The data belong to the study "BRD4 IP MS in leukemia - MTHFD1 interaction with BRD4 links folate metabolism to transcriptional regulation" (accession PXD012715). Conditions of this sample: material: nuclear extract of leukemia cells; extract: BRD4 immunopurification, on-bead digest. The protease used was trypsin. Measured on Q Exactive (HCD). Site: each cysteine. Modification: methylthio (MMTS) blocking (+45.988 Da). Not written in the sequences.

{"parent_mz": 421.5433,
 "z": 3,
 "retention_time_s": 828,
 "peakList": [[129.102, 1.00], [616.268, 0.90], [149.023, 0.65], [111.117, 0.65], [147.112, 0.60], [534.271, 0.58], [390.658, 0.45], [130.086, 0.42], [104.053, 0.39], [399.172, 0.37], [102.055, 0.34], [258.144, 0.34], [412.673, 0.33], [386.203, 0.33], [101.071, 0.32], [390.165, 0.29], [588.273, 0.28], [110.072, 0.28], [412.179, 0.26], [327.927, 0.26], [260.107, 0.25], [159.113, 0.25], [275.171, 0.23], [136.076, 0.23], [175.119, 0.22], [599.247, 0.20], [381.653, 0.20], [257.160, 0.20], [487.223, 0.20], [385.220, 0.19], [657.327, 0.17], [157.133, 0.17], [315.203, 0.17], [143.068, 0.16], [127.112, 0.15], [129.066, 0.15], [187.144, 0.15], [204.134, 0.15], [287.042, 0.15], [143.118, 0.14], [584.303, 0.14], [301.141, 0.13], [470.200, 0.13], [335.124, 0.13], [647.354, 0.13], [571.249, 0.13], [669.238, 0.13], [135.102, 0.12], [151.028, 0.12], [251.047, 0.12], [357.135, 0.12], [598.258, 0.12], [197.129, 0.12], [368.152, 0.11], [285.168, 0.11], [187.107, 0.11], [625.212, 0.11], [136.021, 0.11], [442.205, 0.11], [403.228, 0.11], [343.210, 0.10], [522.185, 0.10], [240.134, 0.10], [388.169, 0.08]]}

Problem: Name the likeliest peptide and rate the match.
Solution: QRDSEIMQQK
Posterior probability: 0.99

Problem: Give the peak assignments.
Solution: [(101.07, "a1"), (102.06, "imm E"), (104.05, "imm M"), (129.10, "y1-H2O"), (130.09, "y1-NH3"), (147.11, "y1"), (257.16, "y2-H2O"), (258.14, "y2-NH3"), (275.17, "y2"), (285.17, "b2"), (385.22, "y3-H2O"), (386.20, "y3-NH3"), (403.23, "y3"), (470.20, "b4-NH3"), (487.22, "b4"), (534.27, "y4"), (588.27, "a5"), (598.26, "b5-H2O"), (599.25, "b5-NH3"), (616.27, "b5"), (647.35, "y5")]

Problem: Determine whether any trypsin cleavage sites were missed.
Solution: Number missed: 1, directly after R2.

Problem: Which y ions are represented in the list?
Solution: y1, y2, y3, y4 and y5.

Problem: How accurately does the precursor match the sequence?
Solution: The error is -0.3 ppm, given a calculated m/z of 421.5434.